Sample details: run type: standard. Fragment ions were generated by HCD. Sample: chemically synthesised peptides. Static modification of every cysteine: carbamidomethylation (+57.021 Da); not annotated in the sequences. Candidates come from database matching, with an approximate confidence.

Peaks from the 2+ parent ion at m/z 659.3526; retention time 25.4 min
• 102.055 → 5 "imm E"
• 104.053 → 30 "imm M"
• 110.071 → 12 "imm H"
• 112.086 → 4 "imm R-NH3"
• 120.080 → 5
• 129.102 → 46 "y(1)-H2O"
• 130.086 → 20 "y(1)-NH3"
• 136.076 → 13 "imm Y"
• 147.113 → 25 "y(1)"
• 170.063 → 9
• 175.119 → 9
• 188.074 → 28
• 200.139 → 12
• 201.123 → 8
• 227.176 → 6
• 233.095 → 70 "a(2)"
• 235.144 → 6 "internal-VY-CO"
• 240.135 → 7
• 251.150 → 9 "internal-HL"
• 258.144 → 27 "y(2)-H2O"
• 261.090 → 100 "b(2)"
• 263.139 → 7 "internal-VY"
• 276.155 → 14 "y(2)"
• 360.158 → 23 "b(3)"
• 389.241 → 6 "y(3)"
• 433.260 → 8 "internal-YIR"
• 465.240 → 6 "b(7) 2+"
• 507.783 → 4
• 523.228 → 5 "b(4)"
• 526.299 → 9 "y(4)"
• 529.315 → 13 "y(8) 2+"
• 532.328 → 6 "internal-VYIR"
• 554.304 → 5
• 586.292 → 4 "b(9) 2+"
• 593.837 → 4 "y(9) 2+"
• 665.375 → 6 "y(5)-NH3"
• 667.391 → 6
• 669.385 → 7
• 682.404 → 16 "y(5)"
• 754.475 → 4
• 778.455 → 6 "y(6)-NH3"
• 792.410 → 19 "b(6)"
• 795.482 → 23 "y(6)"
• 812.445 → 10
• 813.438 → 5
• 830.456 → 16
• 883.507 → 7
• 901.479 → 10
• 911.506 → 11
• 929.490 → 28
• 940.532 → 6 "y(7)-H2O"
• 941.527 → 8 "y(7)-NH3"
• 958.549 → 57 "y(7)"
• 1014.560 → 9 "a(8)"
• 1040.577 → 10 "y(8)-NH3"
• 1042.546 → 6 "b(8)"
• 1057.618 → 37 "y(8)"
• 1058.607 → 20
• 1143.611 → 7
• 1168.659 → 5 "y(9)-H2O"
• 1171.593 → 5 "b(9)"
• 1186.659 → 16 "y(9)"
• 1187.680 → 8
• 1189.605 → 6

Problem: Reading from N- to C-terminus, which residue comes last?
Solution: K, that is, lysine.

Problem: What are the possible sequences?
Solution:
1. MEVYIRHLEK, 99%

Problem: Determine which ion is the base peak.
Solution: At m/z 261.090: b(2), corresponding to the first 2 residues (ME), charge 1+.